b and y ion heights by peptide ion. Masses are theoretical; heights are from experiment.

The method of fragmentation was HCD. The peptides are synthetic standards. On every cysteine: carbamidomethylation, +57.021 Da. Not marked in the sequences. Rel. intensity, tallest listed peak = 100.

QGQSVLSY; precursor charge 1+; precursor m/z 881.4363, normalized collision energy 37
182.081 15 "y_1"
186.087 100 "b_2"
269.113 32 "y_2"
314.146 82 "b_3"
401.178 24 "b_4"
500.246 6 "b_5"

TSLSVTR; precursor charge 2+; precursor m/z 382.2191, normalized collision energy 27
175.119 7 "y_1"
189.087 28 "b_2"
276.167 6 "y_2"
288.179 2 "y_5^2+"
375.235 15 "y_3"
462.267 100 "y_4"
575.351 88 "y_5"
662.383 30 "y_6"

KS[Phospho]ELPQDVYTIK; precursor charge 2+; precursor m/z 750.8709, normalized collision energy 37
147.113 65 "y_1"
260.197 38 "y_2"
296.101 9 "b_2"
361.245 25 "y_3"
482.261 9 "y_8^2+"
524.308 37 "y_4"
623.376 21 "y_5"
738.403 16 "y_6"
866.462 6 "y_7"
878.366 12 "b_7"
963.515 100 "y_8"
977.434 7 "b_8"
1076.599 10 "y_9"

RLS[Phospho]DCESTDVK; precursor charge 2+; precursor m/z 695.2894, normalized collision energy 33
147.113 100 "y_1"
246.181 49 "y_2"
270.192 19 "b_2"
361.208 15 "y_3"
462.256 15 "y_4"
549.288 14 "y_5"
552.218 11 "b_4"
838.361 20 "y_7"
841.291 17 "b_6"
1144.398 58 "b_9"
1243.466 24 "b_10"

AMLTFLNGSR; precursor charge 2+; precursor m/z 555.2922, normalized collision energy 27
175.119 3 "y_1"
203.085 67 "b_2"
316.169 16 "b_3"
319.172 9 "y_3"
347.188 6 "y_6^2+"
397.711 4 "y_7^2+"
417.217 11 "b_4"
433.215 26 "y_4"
454.253 11 "y_8^2+"
519.774 2 "y_9^2+"
546.299 65 "y_5"
564.285 4 "b_5"
693.368 72 "y_6"
794.416 100 "y_7"
907.500 69 "y_8"

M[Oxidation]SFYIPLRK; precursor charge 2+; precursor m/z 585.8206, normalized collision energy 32
147.113 1 "y_1"
235.075 31 "b_2"
303.214 3 "y_2"
382.143 36 "b_3"
395.253 1 "y_6^2+"
416.298 2 "y_3"
468.787 4 "y_7^2+"
512.303 1 "y_8^2+"
513.351 100 "y_4"
545.206 11 "b_4"
626.435 34 "y_5"
658.291 1 "b_5"
789.498 47 "y_6"
936.567 25 "y_7"
1023.599 10 "y_8"

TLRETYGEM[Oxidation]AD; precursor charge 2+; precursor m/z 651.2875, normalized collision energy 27
134.045 12 "y_1"
205.082 56 "y_2"
215.139 10 "b_2"
352.117 49 "y_3"
371.240 15 "b_3"
411.211 2 "b_7^2+"
475.733 39 "b_8^2+"
481.160 4 "y_4"
500.283 9 "b_4"
538.181 12 "y_5"
549.250 99 "b_9^2+"
584.769 20 "b_10^2+"
601.330 28 "b_5"
701.245 11 "y_6"
764.394 67 "b_6"
802.292 3 "y_7"
821.415 25 "b_7"
931.335 2 "y_8"
950.458 100 "b_8"
1087.436 10 "y_9"
1097.493 51 "b_9"

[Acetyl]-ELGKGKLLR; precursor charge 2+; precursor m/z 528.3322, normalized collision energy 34
175.119 29 "y_1"
285.145 17 "b_2"
288.203 7 "y_2"
293.705 1 "y_5^2+"
342.166 5 "b_3"
357.753 25 "y_6^2+"
386.264 62 "y_7^2+"
401.287 14 "y_3"
442.806 96 "y_8^2+"
527.282 3 "b_5"
529.382 12 "y_4"
586.404 100 "y_5"
655.377 1 "b_6"
714.498 16 "y_6"
768.461 2 "b_7"
771.520 58 "y_7"
881.545 2 "b_8"
884.604 12 "y_8"

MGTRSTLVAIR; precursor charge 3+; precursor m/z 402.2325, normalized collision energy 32
175.119 29 "y_1"
189.069 1 "b_2"
229.658 1 "y_4^2+"
288.203 8 "y_2"
359.240 43 "y_3"
446.218 1 "b_4"
458.309 35 "y_4"
508.814 10 "y_9^2+"
537.325 100 "y_10^2+"
571.393 6 "y_5"
634.298 10 "b_6"
672.440 3 "y_6"
747.382 10 "b_7"
759.472 7 "y_7"